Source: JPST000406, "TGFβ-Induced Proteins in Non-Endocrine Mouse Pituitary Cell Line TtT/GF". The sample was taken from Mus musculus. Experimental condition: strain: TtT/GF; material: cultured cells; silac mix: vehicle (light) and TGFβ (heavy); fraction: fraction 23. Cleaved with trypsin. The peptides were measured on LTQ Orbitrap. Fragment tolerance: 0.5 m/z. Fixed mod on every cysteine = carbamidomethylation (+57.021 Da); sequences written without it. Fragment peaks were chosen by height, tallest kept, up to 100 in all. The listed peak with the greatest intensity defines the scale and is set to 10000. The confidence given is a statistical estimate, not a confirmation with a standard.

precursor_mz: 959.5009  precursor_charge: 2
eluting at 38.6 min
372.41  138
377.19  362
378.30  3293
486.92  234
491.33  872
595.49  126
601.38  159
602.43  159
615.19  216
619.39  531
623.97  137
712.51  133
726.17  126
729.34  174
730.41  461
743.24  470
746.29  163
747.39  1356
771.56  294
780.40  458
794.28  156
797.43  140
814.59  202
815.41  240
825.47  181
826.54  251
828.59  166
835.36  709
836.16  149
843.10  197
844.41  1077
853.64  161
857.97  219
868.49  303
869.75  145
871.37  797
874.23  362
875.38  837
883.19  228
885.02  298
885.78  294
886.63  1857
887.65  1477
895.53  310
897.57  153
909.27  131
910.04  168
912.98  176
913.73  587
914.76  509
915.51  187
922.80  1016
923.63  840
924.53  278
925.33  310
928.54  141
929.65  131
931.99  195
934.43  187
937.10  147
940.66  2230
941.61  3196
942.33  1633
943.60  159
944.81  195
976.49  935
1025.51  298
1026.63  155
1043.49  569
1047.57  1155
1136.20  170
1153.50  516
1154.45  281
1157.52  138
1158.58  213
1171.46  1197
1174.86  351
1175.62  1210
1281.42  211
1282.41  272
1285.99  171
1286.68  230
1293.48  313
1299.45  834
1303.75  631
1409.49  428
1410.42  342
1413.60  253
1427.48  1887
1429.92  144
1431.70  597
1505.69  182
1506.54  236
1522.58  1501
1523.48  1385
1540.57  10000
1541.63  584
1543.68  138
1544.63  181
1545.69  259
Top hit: VMQQQQQATQQQLPQK(+6)
Confidence: confident, 99%
Not ruled out: -
Mods: a heavy SILAC label on K16
Calculated monoisotopic mass: 1916.9834 Da
Measured neutral mass: 1916.987 Da
Order not fixed by the main ion series: V1-M2, P14-K16
Explained peaks: 378.30 (y3), 491.33 (y4), 615.19 (b5), 619.39 (y5), 730.41 (y6-17), 743.24 (b6), 747.39 (y6), 780.40 (y13^2), 844.41 (y14^2), 871.37 (b7), 875.38 (y7), 925.33 (b8-17), 942.33 (b8), 976.49 (y8), 1025.51 (b9-18), 1026.63 (b9-18 iso1), 1043.49 (b9), 1047.57 (y9), 1153.50 (b10-18), 1158.58 (y10-17), 1171.46 (b10), 1175.62 (y10), 1281.42 (b11-18), 1282.41 (b11-17), 1286.68 (y11-17), 1299.45 (b11), 1303.75 (y11), 1409.49 (b12-18), 1410.42 (b12-18 iso1), 1413.60 (y12-18), 1427.48 (b12), 1431.70 (y12), 1522.58 (b13-18), 1523.48 (b13-18 iso1), 1540.57 (b13)